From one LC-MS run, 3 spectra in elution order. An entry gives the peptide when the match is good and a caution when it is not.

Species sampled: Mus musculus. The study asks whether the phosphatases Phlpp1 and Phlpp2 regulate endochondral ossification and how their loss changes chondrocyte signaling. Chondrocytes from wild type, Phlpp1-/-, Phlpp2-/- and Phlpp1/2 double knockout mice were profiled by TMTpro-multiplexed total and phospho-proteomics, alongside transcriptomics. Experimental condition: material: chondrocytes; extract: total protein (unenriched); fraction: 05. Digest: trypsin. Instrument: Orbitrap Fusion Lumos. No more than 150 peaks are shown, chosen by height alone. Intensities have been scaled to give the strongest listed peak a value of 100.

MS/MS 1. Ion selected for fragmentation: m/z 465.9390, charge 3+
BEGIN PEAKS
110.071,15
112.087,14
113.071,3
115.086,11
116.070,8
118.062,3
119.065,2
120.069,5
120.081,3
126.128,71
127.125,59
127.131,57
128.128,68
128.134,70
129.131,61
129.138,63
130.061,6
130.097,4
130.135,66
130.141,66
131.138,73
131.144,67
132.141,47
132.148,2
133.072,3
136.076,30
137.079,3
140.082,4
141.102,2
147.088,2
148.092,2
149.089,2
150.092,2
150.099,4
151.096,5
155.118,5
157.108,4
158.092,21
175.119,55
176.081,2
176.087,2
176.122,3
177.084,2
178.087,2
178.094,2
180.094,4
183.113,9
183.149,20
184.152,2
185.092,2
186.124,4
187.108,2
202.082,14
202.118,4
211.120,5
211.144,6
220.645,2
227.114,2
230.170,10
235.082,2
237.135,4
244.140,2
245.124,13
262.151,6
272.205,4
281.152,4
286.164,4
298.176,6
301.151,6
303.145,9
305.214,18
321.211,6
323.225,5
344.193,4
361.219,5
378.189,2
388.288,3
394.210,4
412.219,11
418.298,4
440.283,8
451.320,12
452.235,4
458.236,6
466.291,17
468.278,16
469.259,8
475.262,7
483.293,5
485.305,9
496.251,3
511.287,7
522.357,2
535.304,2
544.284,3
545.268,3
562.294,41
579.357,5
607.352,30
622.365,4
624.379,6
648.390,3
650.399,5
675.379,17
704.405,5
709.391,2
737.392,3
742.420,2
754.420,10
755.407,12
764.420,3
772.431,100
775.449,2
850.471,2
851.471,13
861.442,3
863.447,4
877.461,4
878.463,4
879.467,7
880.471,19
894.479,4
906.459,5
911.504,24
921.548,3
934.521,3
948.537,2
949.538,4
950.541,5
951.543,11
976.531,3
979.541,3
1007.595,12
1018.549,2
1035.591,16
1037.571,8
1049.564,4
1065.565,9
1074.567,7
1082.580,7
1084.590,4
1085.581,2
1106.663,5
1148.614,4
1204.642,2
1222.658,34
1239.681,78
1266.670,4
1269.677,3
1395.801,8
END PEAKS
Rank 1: [+304.2071]-YRPISNVSR
Chance of being right: 99%
Formula: C55[13C]7H103N17[15N]2O17
Stretches of unproven order: none
Identified fragments: Imm-R-NH3 at 112.087; reporter ion at 126.128; reporter ion at 127.125; reporter ion at 127.131; reporter ion at 128.128; reporter ion at 128.134; reporter ion at 129.131; reporter ion at 129.138; reporter ion at 130.135; reporter ion at 130.141; reporter ion at 131.138; reporter ion at 131.144; reporter ion at 132.141; reporter ion at 132.148; Imm-Y at 136.076; Imm-Y iso1 at 137.079; y1-H2O at 157.108; y1-NH3 at 158.092; y1 at 175.119; y1 iso1 at 176.122; PI-CO internal at 183.149; PI-CO internal iso1 at 184.152; VS internal at 187.108; SN internal at 202.082; PI internal at 211.144; y2-H2O at 244.140; y2-NH3 at 245.124; y2 at 262.151; PIS internal at 298.176; SNV internal at 301.151; whole tag at 305.214; y3-NH3 at 344.193; y3 at 361.219; PISN internal at 412.219; a1 at 440.283; y4-NH3 at 458.236; b1 at 468.278; y4 at 475.262; PISNV internal at 511.287; y5-H2O at 544.284; y5-NH3 at 545.268; y5 at 562.294; b2-NH3 at 607.352; b2 at 624.379; y6 at 675.379; b3-NH3 at 704.405; y7-H2O at 754.420; y7-NH3 at 755.407; y7 at 772.431; y8-NH3 at 911.504; b5 at 921.548; a6 at 1007.595; b6 at 1035.591; precursor at 1395.801

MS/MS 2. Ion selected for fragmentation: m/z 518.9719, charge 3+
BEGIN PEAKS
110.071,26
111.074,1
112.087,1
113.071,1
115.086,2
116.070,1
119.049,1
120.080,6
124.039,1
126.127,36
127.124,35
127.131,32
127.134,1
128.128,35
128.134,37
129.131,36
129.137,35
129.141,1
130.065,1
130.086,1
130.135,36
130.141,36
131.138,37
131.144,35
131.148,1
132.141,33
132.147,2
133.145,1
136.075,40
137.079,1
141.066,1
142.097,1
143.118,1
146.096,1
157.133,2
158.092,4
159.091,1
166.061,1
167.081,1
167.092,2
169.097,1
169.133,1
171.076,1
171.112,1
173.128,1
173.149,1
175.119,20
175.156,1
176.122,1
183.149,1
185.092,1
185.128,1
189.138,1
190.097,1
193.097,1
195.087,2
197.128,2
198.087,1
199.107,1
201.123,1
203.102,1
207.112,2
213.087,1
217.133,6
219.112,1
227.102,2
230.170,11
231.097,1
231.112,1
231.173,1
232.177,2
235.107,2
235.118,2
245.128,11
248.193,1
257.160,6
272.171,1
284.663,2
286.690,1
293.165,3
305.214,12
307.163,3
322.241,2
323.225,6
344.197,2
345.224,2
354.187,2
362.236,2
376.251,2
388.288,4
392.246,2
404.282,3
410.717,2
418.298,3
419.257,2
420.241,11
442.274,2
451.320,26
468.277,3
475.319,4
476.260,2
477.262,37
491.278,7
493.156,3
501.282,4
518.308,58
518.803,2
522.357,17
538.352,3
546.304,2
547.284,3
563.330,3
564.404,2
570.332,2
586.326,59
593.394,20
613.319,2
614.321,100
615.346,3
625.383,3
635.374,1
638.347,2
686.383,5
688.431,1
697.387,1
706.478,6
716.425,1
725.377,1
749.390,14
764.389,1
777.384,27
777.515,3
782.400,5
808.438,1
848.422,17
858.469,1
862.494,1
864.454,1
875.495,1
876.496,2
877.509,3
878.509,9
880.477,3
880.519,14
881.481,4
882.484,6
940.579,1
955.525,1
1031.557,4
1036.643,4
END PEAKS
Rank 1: [+304.2071]-DGHYAIAAK[+304.2071] at M+1
Chance of being right: 99%
Formula: C58[13C]14H114N14[15N]4O19
Stretches of unproven order: none
Identified fragments: Imm-H at 110.071; Imm-H iso1 at 111.074; reporter ion at 126.127; reporter ion at 127.124; reporter ion at 127.131; reporter ion at 127.134; reporter ion at 128.128; reporter ion at 128.134; reporter ion at 129.131; reporter ion at 129.137; reporter ion at 129.141; reporter ion at 130.135; reporter ion at 130.141; reporter ion at 131.138; reporter ion at 131.144; reporter ion at 131.148; reporter ion at 132.141; reporter ion at 132.147; reporter ion at 133.145; Imm-Y at 136.075; Imm-Y iso1 at 137.079; AI-CO internal at 157.133; GH-CO internal at 167.092; AI internal at 185.128; GH internal at 195.087; YA-CO internal at 207.112; YA internal at 235.107; whole tag at 305.214; a1 at 392.246; b1 at 420.241; y1 at 451.320; b2 at 477.262; y2 at 522.357; a3 at 586.326; y3 at 593.394; b3 at 614.321; y4 at 706.478; a4 at 749.390; b4 at 777.384; y5 at 777.515; b5 at 848.422; y6 at 940.579

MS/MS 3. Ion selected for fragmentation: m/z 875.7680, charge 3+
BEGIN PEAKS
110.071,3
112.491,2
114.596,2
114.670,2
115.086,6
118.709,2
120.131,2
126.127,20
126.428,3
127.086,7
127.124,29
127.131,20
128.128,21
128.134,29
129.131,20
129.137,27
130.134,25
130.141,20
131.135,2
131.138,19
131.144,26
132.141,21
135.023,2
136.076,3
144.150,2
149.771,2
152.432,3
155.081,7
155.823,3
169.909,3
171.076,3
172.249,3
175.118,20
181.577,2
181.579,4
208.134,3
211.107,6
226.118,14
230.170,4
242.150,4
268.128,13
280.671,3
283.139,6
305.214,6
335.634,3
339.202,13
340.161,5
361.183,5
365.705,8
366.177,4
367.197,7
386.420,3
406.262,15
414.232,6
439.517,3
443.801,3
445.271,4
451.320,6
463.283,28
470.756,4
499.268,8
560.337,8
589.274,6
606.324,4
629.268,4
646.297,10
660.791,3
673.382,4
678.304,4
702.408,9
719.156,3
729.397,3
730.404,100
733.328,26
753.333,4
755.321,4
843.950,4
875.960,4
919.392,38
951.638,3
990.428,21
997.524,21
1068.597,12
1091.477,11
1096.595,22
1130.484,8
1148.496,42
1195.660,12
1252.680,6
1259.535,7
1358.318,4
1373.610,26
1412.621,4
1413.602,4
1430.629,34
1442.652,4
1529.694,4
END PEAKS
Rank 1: [+304.2071]-TGPP[+15.9949]GPP[+15.9949]GVVGPQGTAGESGPMGER
Chance of being right: 75%
Identified fragments: reporter ion at 126.127; GP-CO internal at 127.086; reporter ion at 127.124; reporter ion at 127.131; reporter ion at 128.128; reporter ion at 128.134; reporter ion at 129.131; reporter ion at 129.137; reporter ion at 130.134; reporter ion at 130.141; reporter ion at 131.135; reporter ion at 131.138; reporter ion at 131.144; reporter ion at 132.141; GP internal at 155.081; P[+15.9949]G internal at 171.076; y1 at 175.118; PP[+15.9949] internal at 211.107; PQ internal at 226.118; GPP[+15.9949] internal at 268.128; GPQ internal at 283.139; whole tag at 305.214; GPQG internal at 340.161; y3 at 361.183; PP[+15.9949]GV internal at 367.197; b1 at 406.262; b2-H2O at 445.271; b2 at 463.283; b3 at 560.337; y5 at 589.274; y6-NH3 at 629.268; y6 at 646.297; b4 at 673.382; y14-H2O 2+ at 678.304; a5 at 702.408; b5 at 730.404; y7 at 733.328; y9 at 919.392; y10 at 990.428; b8 at 997.524; a9 at 1068.597; y11 at 1091.477; b9 at 1096.595; y12-H2O at 1130.484; y12 at 1148.496; b10 at 1195.660; b11 at 1252.680; y13-NH3 at 1259.535; y14 at 1373.610; y15-H2O at 1412.621; y15-NH3 at 1413.602; y15 at 1430.629; y16 at 1529.694